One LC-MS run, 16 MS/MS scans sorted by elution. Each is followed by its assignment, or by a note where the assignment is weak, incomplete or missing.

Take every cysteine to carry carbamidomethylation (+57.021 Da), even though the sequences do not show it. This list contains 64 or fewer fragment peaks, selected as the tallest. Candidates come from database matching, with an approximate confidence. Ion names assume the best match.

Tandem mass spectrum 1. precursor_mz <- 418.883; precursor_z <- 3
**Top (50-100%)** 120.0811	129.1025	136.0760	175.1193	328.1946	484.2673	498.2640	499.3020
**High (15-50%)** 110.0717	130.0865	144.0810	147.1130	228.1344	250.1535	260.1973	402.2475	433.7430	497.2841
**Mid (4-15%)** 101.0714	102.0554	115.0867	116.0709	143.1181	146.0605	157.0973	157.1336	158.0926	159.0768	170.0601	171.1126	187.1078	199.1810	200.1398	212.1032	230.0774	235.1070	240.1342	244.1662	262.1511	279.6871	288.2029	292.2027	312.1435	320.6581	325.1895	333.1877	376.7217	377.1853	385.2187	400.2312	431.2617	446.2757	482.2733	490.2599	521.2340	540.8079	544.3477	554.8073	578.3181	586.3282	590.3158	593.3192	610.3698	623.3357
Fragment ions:
120.0811	immonium F
499.3020	y4
175.1193	y1
136.0760	immonium Y
402.2475	y3
250.1535	y4++
586.3282	y5
288.2029	y2
158.0926	y1-NH3
482.2733	y4-NH3
385.2187	y3-NH3
521.2340	b4
325.1895	internal PNL
Peptide matches: {"YKNDFSPNLR as its M+1 isotope": 0.99}
Theoretical neutral mass: 1252.6200 Da; Observed mass: 1253.627 Da (M+1 peak)

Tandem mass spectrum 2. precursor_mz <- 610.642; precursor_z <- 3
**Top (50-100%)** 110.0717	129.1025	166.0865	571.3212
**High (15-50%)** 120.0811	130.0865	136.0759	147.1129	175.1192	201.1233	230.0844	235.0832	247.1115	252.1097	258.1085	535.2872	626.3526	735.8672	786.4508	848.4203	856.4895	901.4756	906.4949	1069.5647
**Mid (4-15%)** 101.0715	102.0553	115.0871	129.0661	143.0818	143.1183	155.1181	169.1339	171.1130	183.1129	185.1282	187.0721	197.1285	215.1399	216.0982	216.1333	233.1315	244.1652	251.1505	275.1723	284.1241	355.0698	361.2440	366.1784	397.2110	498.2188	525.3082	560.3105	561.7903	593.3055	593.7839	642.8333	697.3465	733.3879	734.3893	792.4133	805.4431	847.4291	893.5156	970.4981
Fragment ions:
571.3212	y5
1069.5647	y10
247.1115	b2
175.1192	y1
786.4508	y7
535.2872	y10++
901.4756	y8
735.8672	y14++
284.1241	internal PAD
183.1129	b2-CH4SO
792.4133	y15++
397.2110	internal PGT(+27.99)I
102.0553	immonium E
642.8333	y12++
Peptide matches: {"VM(+15.99)LGETNPADSKPGT(+27.99)IR": 0.85, "something else": 0.15}
Theoretical neutral mass: 1828.8989 Da; Observed mass: 1828.904 Da

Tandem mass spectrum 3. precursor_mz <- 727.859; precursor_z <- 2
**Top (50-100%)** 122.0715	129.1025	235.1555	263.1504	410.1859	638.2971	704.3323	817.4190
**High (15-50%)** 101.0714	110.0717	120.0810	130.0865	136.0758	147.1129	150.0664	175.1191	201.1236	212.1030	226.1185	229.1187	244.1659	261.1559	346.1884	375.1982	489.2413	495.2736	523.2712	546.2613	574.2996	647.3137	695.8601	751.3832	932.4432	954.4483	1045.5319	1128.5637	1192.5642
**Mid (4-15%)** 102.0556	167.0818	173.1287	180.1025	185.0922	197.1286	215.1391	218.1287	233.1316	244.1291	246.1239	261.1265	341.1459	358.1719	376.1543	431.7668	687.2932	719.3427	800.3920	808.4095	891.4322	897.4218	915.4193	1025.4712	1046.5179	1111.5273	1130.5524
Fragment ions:
129.1025	y1-H2O
410.1859	b3
638.2971	b5
704.3323	y7
817.4190	y8
932.4432	y9
147.1129	y1
110.0717	immonium H
130.0865	y1-NH3
546.2613	y5
201.1236	internal ID-CO
1045.5319	y10
523.2712	b4
495.2736	a4
261.1559	y2
375.1982	y3
489.2413	y4
751.3832	b6
647.3137	y6
229.1187	internal ID
244.1291	y2-NH3
800.3920	y8-NH3
808.4095	b7
915.4193	y9-NH3
891.4322	b8-H2O
358.1719	y3-NH3
719.3427	p-NH3++
Peptide matches: {"(+27.99)-HIMIDLGTGNNNK": 0.90}
Theoretical neutral mass: 1453.6984 Da; Observed mass: 1453.703 Da

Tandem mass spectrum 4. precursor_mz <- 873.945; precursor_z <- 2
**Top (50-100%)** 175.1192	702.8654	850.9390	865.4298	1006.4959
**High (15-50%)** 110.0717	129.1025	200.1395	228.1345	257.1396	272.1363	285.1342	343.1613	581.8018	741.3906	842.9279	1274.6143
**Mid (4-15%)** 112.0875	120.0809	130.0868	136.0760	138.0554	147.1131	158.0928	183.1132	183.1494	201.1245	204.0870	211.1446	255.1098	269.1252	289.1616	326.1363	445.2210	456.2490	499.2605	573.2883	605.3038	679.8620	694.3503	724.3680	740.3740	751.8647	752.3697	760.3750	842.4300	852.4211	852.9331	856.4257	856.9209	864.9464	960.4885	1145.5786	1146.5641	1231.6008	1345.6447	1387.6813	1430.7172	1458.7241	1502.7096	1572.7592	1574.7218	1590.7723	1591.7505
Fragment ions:
702.8654	y11++
865.4298	p-NH3++
175.1192	y1
1006.4959	y8
228.1345	b2
581.8018	y9++
200.1395	a2
343.1613	b3
741.3906	b6
272.1363	y2-NH3
1274.6143	y10-NH3
1572.7592	b13
136.0760	immonium Y
1345.6447	b11
112.0875	immonium R-NH3
1145.5786	y9-NH3
1231.6008	b10
1458.7241	b12
760.3750	y12++
158.0928	y1-NH3
456.2490	b4
326.1363	b3-NH3
289.1616	y2
694.3503	y11-NH3++
499.2605	y4-NH3
724.3680	b6-NH3
573.2883	y9-NH3++
751.8647	y12-NH3++
Peptide matches: {"NLDIERPTYT(+27.99)NLNR": 0.45, "NLDIERPT(+27.99)YTNLNR": 0.40}
These differ only in where the modification sits.
Observed mass: 1745.875 Da

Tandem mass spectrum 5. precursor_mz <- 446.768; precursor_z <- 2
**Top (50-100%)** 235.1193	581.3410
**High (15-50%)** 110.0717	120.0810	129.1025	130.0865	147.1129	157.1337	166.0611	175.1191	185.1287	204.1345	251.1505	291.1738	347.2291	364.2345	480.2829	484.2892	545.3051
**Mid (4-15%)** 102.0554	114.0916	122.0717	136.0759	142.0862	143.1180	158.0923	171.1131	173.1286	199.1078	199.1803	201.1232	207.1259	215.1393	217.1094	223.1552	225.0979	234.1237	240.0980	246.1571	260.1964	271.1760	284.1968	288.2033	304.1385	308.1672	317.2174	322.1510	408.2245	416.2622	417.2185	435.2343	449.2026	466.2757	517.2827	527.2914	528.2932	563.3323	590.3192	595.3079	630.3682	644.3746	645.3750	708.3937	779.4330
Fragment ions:
581.3410	y5
147.1129	y1
347.2291	y3
129.1025	y1-H2O
130.0865	y1-NH3
110.0717	immonium H
291.1738	y5++
484.2892	y4
563.3323	y5-H2O
322.1510	internal PHS
199.1078	b2
114.0916	a1
260.1964	y2
435.2343	internal LPHS
304.1385	internal PHS-H2O
284.1968	a3
171.1131	a2
528.2932	b5-H2O
466.2757	y4-H2O
142.0862	b1
308.1672	b6-H2O++
Peptide matches: {"(+27.99)-IGLPHSIK": 0.80, "something else": 0.20}
Observed mass: 891.521 Da

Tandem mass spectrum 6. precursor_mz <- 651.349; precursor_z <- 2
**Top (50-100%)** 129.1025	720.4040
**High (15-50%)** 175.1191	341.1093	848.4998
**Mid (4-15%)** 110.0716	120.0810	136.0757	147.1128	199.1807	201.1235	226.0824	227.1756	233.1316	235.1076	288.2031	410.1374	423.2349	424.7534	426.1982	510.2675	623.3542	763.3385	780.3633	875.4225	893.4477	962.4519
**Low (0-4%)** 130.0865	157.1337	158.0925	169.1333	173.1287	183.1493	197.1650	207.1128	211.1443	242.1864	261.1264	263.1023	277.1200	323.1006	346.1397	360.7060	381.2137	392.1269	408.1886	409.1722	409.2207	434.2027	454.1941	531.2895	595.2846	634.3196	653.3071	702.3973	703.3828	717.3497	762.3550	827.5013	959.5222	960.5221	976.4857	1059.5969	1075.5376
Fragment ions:
720.4040	y6
175.1191	y1
341.1093	b3
848.4998	y7
426.1982	a4
120.0810	immonium F
235.1076	internal SF
424.7534	y7++
510.2675	y4
226.0824	b2-H2O
623.3542	y5
703.3828	y6-NH3
242.1864	internal IK
360.7060	y6++
158.0925	y1-NH3
207.1128	internal SF-CO
183.1493	internal PL-CO
702.3973	y6-H2O
409.2207	y3
323.1006	b3-H2O
211.1443	internal PL
454.1941	b4
Peptide matches: {"END(-18.01)IKPLTSFR": 0.70, "E(-18.01)NDIKPLTSFR": 0.20, "something else": 0.10}
These differ only in where the modification sits.
Observed mass: 1300.683 Da

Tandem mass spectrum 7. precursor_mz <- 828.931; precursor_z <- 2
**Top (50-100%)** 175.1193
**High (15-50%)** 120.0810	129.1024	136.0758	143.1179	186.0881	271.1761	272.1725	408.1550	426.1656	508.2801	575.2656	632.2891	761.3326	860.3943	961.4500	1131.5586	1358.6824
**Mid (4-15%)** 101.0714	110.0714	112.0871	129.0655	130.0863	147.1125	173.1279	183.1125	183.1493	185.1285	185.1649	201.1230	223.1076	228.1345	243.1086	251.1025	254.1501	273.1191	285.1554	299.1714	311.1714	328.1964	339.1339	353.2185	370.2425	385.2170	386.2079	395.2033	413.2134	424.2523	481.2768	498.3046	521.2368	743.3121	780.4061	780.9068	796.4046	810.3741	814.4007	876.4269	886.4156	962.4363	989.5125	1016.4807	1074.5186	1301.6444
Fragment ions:
632.2891	y6
1131.5586	y11
961.4500	y9
761.3326	y7
271.1761	a4
1358.6824	y14
129.1024	y1-H2O
186.0881	b3
508.2801	b7-H2O
575.2656	y5
860.3943	y8
743.3121	y7-H2O
147.1125	y1
385.2170	a6
285.1554	internal GIGG
413.2134	b6
1074.5186	y10
129.0655	b2
395.2033	b6-H2O
299.1714	b4
101.0714	a2
1301.6444	y13
228.1345	internal GIG
130.0863	y1-NH3
Peptide matches: {"GAGIGGLGITVEGPS(+27.99)ESK": 0.45, "GAGIGGLGITVEGPSES(+27.99)K": 0.45}
These differ only in where the modification sits.
Observed mass: 1655.847 Da

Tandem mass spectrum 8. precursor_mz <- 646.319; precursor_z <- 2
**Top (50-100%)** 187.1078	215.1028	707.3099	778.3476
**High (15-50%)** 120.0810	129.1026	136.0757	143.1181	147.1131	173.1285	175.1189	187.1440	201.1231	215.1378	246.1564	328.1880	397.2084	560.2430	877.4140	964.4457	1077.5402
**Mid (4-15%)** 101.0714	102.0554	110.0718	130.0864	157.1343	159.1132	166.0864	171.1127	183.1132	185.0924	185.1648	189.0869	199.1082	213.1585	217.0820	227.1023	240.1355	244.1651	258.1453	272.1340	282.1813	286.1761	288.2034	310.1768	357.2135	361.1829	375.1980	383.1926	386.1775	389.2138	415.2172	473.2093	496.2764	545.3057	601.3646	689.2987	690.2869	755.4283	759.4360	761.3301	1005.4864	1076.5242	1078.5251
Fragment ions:
778.3476	y7
187.1078	a2
215.1028	b2
707.3099	y6
964.4457	y9
397.2084	b4-H2O
560.2430	y5
120.0810	immonium F
877.4140	y8
143.1181	internal VA-CO
173.1285	internal LS-CO
175.1189	y1
201.1231	internal LS
1077.5402	y10
328.1880	b3
473.2093	y4
171.1127	internal VA
258.1453	internal SVA
496.2764	b5-H2O
183.1132	internal LS-H2O
415.2172	b4
272.1340	y2-NH3
240.1355	internal SVA-H2O
310.1768	b3-H2O
690.2869	y6-NH3
185.1648	internal VL-CO
689.2987	y6-H2O
213.1585	internal VL
386.1775	y3
Peptide matches: {"DVLSVAFSSD(-18.01)NR": 0.85, "something else": 0.15}
Theoretical neutral mass: 1290.6204 Da; Observed mass: 1290.623 Da

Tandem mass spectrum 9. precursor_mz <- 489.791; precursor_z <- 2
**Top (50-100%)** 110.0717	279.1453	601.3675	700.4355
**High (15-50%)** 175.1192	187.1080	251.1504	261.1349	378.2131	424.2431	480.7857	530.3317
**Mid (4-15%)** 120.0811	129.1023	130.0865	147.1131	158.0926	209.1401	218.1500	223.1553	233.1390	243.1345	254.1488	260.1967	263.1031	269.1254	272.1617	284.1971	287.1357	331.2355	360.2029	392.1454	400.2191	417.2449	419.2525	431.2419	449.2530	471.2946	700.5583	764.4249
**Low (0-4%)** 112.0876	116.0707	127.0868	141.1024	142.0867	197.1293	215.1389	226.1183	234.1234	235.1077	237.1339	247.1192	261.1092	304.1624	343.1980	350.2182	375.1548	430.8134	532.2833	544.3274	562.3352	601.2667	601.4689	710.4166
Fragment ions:
601.3675	y5
279.1453	b2
110.0717	immonium H
700.4355	y6
175.1192	y1
251.1504	a2
261.1349	b2-H2O
480.7857	p-H2O++
378.2131	b3
530.3317	y4
449.2530	b4
400.2191	y3-NH3
417.2449	y3
431.2419	b4-H2O
158.0926	y1-NH3
243.1345	internal LE
287.1357	y2-NH3
360.2029	b3-H2O
284.1971	internal VAI
209.1401	internal HV-CO
419.2525	y7++
237.1339	internal HV
112.0876	immonium R-NH3
142.0867	b1
350.2182	a3
562.3352	b5
544.3274	b5-H2O
215.1389	internal LE-CO
304.1624	y2
Peptide matches: {"(+27.99)-LHVAILER": 0.90}
Theoretical neutral mass: 977.5658 Da; Observed mass: 977.567 Da

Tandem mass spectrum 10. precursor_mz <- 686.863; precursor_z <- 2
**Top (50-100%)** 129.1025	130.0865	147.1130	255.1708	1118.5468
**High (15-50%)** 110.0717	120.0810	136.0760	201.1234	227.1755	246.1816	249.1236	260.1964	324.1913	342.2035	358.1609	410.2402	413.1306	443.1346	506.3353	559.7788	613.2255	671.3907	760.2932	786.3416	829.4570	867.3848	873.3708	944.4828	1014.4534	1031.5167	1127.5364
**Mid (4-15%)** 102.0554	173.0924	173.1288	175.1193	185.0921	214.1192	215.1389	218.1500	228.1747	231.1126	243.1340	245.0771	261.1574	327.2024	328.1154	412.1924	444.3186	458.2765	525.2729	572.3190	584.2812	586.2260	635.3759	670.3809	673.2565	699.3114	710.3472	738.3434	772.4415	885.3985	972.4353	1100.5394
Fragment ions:
147.1130	y1
255.1708	b2
129.1025	y1-H2O
130.0865	y1-NH3
1118.5468	y10
246.1816	y2
1014.4534	b9
227.1755	a2
867.3848	b8
1031.5167	y9
829.4570	y7
324.1913	b3-H2O
120.0810	immonium F
506.3353	y4
559.7788	y10++
1127.5364	b10
110.0717	immonium H
944.4828	y8
342.2035	b3
201.1234	internal IS
738.3434	b7
635.3759	y5
772.4415	y6
173.1288	internal IS-CO
102.0554	immonium E
1100.5394	y10-H2O
710.3472	a7
Peptide matches: {"(+27.99)-LISSDGHEFIVK": 0.85, "something else": 0.15}
Theoretical neutral mass: 1371.7034 Da; Observed mass: 1371.711 Da

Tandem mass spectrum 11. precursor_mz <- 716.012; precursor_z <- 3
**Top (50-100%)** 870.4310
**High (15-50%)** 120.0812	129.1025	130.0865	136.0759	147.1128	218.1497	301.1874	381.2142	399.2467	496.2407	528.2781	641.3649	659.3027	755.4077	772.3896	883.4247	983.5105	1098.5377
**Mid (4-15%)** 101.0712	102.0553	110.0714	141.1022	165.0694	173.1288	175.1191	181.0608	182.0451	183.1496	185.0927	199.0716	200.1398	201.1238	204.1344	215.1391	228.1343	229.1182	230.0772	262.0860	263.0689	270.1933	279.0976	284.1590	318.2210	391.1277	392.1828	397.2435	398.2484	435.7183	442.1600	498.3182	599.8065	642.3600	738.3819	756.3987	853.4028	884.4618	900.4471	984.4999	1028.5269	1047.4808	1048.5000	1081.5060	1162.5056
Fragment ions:
870.4310	b7
1098.5377	b9
659.3027	y5
528.2781	b4
147.1128	y1
641.3649	b5
381.2142	y3
129.1025	y1-H2O
218.1497	y2
755.4077	b6
136.0759	immonium Y
772.3896	y6
983.5105	b8
496.2407	y4
130.0865	y1-NH3
883.4247	y7-NH3
853.4028	b7-NH3
263.0689	internal DM(+15.99)
200.1398	y2-H2O
201.1238	y2-NH3
279.0976	internal YD
230.0772	internal ND
442.1600	internal YDY
391.1277	internal DM(+15.99)Q
1162.5056	y9
900.4471	y7
1047.4808	y8
435.7183	b7++
101.0712	immonium Q
102.0553	immonium E
392.1828	internal LYD
228.1343	internal LN
229.1182	internal DL
270.1933	b2
1081.5060	b9-NH3
738.3819	b6-NH3
Peptide matches: {"RIEELNDLDM(+15.99)QLYDYAK as its M+1 isotope": 0.99}
Theoretical neutral mass: 2144.0096 Da; Observed mass: 2145.014 Da (M+1 peak)

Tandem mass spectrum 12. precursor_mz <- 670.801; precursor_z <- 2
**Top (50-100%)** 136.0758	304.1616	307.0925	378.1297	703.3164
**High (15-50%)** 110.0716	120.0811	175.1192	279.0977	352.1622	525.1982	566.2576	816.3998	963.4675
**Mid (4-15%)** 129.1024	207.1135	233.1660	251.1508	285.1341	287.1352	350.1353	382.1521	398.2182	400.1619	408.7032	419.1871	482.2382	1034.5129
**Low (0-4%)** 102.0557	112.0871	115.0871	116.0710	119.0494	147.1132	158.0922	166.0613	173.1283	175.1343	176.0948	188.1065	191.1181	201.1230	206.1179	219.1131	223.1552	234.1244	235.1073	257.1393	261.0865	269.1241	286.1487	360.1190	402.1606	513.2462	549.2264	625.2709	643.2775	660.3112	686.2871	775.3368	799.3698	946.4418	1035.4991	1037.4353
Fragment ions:
304.1616	y2
378.1297	b3
307.0925	b2
703.3164	y5
136.0758	immonium Y
816.3998	y6
963.4675	y7
175.1192	y1
566.2576	y4
110.0716	immonium H
120.0811	immonium F
352.1622	y5++
279.0977	a2
525.1982	b4
350.1353	a3
400.1619	internal HFD
1034.5129	y8
285.1341	internal HF
419.1871	y3
398.2182	internal FIH
251.1508	internal IH
408.7032	y6++
207.1135	internal YA-CO
287.1352	y2-NH3
482.2382	y7++
158.0922	y1-NH3
775.3368	b6
686.2871	y5-NH3
223.1552	internal IH-CO
286.1487	y2-H2O
257.1393	internal HF-CO
513.2462	internal IHFD
360.1190	b3-H2O
219.1131	internal AF
191.1181	internal AF-CO
235.1073	internal YA
1037.4353	b8
549.2264	y4-NH3
799.3698	y6-NH3
402.1606	y3-NH3
102.0557	immonium E
946.4418	y7-NH3
112.0871	immonium R-NH3
Peptide matches: {"(+27.99)-DYAFIHFDER": 0.90}
Theoretical neutral mass: 1339.5833 Da; Observed mass: 1339.587 Da

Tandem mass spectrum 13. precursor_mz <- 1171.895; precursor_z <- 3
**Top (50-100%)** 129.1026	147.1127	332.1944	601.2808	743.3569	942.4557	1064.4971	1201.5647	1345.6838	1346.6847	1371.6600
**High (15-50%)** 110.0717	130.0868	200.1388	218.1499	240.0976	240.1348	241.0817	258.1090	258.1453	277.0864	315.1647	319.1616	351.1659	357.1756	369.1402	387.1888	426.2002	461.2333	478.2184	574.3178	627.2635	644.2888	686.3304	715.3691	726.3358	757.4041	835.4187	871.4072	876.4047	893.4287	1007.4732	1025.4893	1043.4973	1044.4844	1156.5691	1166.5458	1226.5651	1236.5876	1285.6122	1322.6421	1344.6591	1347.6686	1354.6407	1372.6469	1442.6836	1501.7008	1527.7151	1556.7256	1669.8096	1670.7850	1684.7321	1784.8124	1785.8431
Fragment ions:
1064.4971	y9
129.1026	y1-H2O
743.3569	b6
1201.5647	y10
601.2808	y10++
332.1944	y3
1371.6600	y12
147.1127	y1
942.4557	b8
835.4187	y15++
461.2333	y4
1442.6836	y13
644.2888	b5
871.4072	b7
218.1499	y2
130.0868	y1-NH3
1285.6122	b11
1669.8096	y15
240.1348	b2-H2O
258.1090	internal EQ
574.3178	y5
258.1453	b2
893.4287	y7
686.3304	y12++
1043.4973	b9
1156.5691	b10
1372.6469	b12
1344.6591	a12
876.4047	y7-NH3
1556.7256	y14
1025.4893	b9-H2O
1501.7008	b13
240.0976	internal EQ-H2O
387.1888	b3
1007.4732	y8
627.2635	b5-NH3
110.0717	immonium H
315.1647	y3-NH3
726.3358	b6-NH3
1354.6407	b12-H2O
200.1388	y2-H2O
357.1756	internal QEV
Peptide matches: {"KEEQEVQATLESEEVDLNAGLHGNW(+31.99)TLENAK": 0.85, "something else": 0.15}
Theoretical neutral mass: 3512.6543 Da; Observed mass: 3512.663 Da

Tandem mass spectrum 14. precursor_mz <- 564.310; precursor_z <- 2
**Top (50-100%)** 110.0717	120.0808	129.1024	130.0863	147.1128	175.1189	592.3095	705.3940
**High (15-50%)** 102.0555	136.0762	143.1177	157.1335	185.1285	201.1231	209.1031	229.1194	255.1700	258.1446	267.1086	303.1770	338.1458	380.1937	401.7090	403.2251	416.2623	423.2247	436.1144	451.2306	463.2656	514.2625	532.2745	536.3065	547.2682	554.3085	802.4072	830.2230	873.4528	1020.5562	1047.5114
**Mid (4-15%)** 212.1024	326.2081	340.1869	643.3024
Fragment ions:
129.1024	y1-H2O
592.3095	b5
120.0808	immonium F
110.0717	immonium H
147.1128	y1
130.0863	y1-NH3
705.3940	b6
255.1700	b2
102.0555	immonium E
380.1937	internal HEI
423.2247	y3
185.1285	internal LA
267.1086	internal HE
258.1446	y2-H2O
401.7090	y6++
873.4528	y7
463.2656	b4
338.1458	internal AHE
802.4072	y6
451.2306	internal LAHE
157.1335	internal LA-CO
536.3065	y4
209.1031	internal AH
326.2081	b3
Peptide matches: {"(+27.99)-LLAHEIFEK": 0.90}
Theoretical neutral mass: 1126.6023 Da; Observed mass: 1126.605 Da

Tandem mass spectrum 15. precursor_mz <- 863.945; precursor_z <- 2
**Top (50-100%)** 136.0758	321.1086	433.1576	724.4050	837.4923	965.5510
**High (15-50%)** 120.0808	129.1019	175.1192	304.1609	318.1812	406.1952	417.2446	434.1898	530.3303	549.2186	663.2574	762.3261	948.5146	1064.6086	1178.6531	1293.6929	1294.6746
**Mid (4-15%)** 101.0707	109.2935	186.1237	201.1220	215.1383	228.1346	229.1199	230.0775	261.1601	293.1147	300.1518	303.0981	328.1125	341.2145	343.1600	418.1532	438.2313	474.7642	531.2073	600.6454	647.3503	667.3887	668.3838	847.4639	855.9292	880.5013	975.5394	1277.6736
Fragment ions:
136.0758	immonium Y
724.4050	y6
321.1086	b2
965.5510	y8
837.4923	y7
175.1192	y1
434.1898	b3
1293.6929	y11
1178.6531	y10
549.2186	b4
762.3261	b6
530.3303	y4
406.1952	a3
417.2446	y3
948.5146	y8-NH3
1064.6086	y9
304.1609	y2
663.2574	b5
667.3887	y5
343.1600	internal LDN
531.2073	b4-H2O
293.1147	a2
201.1220	internal LD-CO
230.0775	internal DN
229.1199	internal LD
474.7642	y8-NH3++
647.3503	y11++
228.1346	internal VQ
303.0981	b2-H2O
101.0707	immonium Q
Peptide matches: {"(+27.99)-EYLDNVQLGHILER": 0.90}
Theoretical neutral mass: 1725.8686 Da; Observed mass: 1725.875 Da

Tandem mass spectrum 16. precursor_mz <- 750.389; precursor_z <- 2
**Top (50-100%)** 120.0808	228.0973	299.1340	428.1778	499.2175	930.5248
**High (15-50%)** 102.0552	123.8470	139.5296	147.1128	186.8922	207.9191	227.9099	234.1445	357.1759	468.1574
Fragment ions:
428.1778	b5
228.0973	b3
299.1340	b4
499.2175	b6
930.5248	y9
147.1128	y1
234.1445	y2
102.0552	immonium E
357.1759	internal LQD
Peptide matches: {"(+27.99)-GAAAEAAGILQDAVSK": 0.40, "something else": 0.60}
Observed mass: 1498.763 Da

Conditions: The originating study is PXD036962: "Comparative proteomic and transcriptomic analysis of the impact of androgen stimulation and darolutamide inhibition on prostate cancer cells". Organism of origin: Homo sapiens. Experimental condition: strain: VCaP; material: prostate cancer cell line. Cleavage enzyme: trypsin. Peptides were fragmented with HCD and the spectra were recorded on Q Exactive Plus.